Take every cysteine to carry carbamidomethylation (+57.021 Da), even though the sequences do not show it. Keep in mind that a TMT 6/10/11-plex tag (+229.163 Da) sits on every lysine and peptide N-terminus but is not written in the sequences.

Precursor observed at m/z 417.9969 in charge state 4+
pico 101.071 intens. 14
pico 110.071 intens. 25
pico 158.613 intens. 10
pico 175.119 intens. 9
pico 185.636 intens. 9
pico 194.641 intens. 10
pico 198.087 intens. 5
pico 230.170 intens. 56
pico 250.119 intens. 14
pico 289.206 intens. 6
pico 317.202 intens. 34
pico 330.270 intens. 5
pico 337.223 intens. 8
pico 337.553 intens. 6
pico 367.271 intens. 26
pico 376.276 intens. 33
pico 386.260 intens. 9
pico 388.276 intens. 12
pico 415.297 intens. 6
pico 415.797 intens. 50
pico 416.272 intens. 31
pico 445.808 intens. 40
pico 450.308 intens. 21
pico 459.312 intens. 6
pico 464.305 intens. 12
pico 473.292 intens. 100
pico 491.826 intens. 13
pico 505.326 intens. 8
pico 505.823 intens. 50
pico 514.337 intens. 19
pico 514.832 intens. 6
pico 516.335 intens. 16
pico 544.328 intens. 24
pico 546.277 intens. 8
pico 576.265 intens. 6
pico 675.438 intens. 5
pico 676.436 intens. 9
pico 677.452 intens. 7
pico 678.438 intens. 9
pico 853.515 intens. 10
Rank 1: SVGAQS[Phospho]PKK
Probability correct: 0.99
Modified residues: phosphorylation on S6; Monoisotopic mass: 1667.9580 Da; Precursor mass error: +0.3 ppm; Share of listed intensity explained: 59%; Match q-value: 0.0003; Species: Rattus norvegicus; Measured neutral mass: 1667.958 Da; Residues the ladder does not order: Q5-S6
Annotated peaks:
pico 101.071 intens. 14 (immonium Q)
pico 110.071 intens. 25 (unassigned)
pico 158.613 intens. 10 (unassigned)
pico 175.119 intens. 9 (unassigned)
pico 185.636 intens. 9 (unassigned)
pico 194.641 intens. 10 (unassigned)
pico 198.087 intens. 5 (unassigned)
pico 230.170 intens. 56 (whole tag)
pico 250.119 intens. 14 (unassigned)
pico 289.206 intens. 6 (a1)
pico 317.202 intens. 34 (b1)
pico 330.270 intens. 5 (unassigned)
pico 337.223 intens. 8 (unassigned)
pico 337.553 intens. 6 (unassigned)
pico 367.271 intens. 26 (y2^2)
pico 376.276 intens. 33 (y1)
pico 386.260 intens. 9 (unassigned)
pico 388.276 intens. 12 (a2)
pico 415.297 intens. 6 (unassigned)
pico 415.797 intens. 50 (y3^2)
pico 416.272 intens. 31 (b2)
pico 445.808 intens. 40 (unassigned)
pico 450.308 intens. 21 (y4-H3PO4^2)
pico 459.312 intens. 6 (unassigned)
pico 464.305 intens. 12 (unassigned)
pico 473.292 intens. 100 (b3)
pico 491.826 intens. 13 (unassigned)
pico 505.326 intens. 8 (unassigned)
pico 505.823 intens. 50 (unassigned)
pico 514.337 intens. 19 (y5-H3PO4^2)
pico 514.832 intens. 6 (unassigned)
pico 516.335 intens. 16 (a4)
pico 544.328 intens. 24 (b4)
pico 546.277 intens. 8 (unassigned)
pico 576.265 intens. 6 (unassigned)
pico 675.438 intens. 5 (unassigned)
pico 676.436 intens. 9 (unassigned)
pico 677.452 intens. 7 (unassigned)
pico 678.438 intens. 9 (unassigned)
pico 853.515 intens. 10 (unassigned)

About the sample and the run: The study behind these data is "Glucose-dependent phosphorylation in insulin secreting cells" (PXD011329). Taxon: Rattus norvegicus. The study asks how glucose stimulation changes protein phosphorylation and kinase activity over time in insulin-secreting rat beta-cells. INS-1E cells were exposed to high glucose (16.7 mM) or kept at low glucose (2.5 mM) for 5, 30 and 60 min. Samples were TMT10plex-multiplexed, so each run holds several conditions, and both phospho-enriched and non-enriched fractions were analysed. Sample details: strain: INS-1E; material: cell lysate; medium: Krebs-Ringer bicarbonate HEPES buffer; extract: TiO2 phosphopeptide-enriched; multiplexed conditions: high glucose 16.7 mM and low glucose 2.5 mM at 5, 30 and 60 min. Enzyme used for proteolysis: trypsin. Instrument: LTQ Orbitrap Elite.